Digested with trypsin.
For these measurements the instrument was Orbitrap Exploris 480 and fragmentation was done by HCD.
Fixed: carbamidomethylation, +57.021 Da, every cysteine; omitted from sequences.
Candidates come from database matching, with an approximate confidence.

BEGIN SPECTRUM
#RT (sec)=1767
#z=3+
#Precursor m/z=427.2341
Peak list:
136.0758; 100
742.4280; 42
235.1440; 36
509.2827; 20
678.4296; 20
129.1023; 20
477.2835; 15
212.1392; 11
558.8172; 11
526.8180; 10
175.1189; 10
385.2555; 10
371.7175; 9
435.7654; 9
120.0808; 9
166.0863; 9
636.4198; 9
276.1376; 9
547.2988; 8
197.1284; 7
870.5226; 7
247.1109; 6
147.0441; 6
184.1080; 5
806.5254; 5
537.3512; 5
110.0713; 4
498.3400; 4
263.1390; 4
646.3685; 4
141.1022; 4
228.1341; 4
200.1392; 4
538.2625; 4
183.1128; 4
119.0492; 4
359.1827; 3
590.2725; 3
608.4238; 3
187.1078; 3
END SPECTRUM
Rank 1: YVM[Oxidation]KPM[Oxidation]LPIR, probability 0.99
Modified residues: oxidation on M3 and oxidation on M6
Elemental formula: C58H98N14O14S2
Theoretical neutral mass: 1278.6828 Da
Mass error: -1.8 ppm
Bonds covered: 7 of 9
Measured neutral mass: 1278.680 Da
Residues whose order the peaks leave open: P5-M6, P8-I9
Annotation: {"175.12": "y1", "385.26": "y3", "498.34": "y4", "742.43": "y6", "371.72": "y6++", "870.52": "y7", "435.77": "y7++", "509.28": "y8++", "558.82": "y9++", "263.14": "b2", "678.43": "y6-CH4SO", "806.53": "y7-CH4SO", "477.28": "y8-CH4SO++", "526.82": "y9-CH4SO++", "235.14": "a2", "247.11": "int(VM[Oxidation])", "276.14": "int(M[Oxidation]K)", "136.08": "immonium Y"}